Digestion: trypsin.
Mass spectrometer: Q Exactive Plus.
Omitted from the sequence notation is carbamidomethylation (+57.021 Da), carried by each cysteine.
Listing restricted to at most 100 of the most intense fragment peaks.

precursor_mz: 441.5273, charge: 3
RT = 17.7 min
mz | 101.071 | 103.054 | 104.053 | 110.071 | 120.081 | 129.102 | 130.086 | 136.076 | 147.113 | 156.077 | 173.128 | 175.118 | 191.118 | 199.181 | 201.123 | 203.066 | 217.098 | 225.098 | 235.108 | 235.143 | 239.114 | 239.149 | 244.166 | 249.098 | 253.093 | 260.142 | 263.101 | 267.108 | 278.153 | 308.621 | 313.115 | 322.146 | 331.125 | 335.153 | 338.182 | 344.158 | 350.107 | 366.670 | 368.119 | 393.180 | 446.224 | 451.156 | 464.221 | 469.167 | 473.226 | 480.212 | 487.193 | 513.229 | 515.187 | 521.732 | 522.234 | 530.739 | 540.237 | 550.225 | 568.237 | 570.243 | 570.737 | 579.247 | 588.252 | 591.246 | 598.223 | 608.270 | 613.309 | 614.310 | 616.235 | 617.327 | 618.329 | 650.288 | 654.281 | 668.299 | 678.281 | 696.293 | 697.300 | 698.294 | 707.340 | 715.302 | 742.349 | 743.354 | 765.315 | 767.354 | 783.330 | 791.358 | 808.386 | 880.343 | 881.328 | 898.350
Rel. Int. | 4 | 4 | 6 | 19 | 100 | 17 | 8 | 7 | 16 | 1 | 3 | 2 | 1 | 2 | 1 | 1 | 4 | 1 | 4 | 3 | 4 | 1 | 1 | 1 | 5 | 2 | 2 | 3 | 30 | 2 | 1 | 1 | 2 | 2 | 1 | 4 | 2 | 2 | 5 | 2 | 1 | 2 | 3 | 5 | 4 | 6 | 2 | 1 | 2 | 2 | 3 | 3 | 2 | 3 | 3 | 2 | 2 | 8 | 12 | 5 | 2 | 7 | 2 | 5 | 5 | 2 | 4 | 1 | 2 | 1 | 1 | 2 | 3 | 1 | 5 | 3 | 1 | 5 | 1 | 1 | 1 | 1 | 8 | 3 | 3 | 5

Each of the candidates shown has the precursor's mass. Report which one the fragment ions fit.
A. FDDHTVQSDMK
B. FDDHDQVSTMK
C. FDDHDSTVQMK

FDDHTVQSDMK, labeled A. How many b and y ions match? 15 for A, 8 for B and 8 for C.

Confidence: 99%
Identified fragments:
- 147.11: y1
- 278.15: y2
- 393.18: y3
- 480.21: y4
- 608.27: y5
- 707.34: y6
- 808.39: y7
- 473.23: y8 2+
- 530.74: y9 2+
- 588.25: y10 2+
- 263.10: b2
- 515.19: b4
- 616.24: b5
- 308.62: b5 2+
- 715.30: b6
- 129.10: y1-H2O
- 130.09: y1-NH3
- 260.14: y2-H2O
- 591.25: y5-NH3
- 791.36: y7-NH3
- 464.22: y8-H2O 2+
- 521.73: y9-H2O 2+
- 579.25: y10-H2O 2+
- 598.22: b5-H2O
- 697.30: b6-H2O
- 235.11: a2
- 487.19: a4
- 173.13: TV-CO internal
- 201.12: TV internal
- 203.07: SD internal
- 225.10: DH-CO internal
- 239.11: HT internal
- 253.09: DH internal
- 313.12: QSD-H2O internal
- 331.13: QSD internal
- 338.18: HTV internal
- 368.12: DDH internal
- 469.17: DDHT internal
- 101.07: imm Q
- 104.05: imm M
- 110.07: imm H
- 120.08: imm F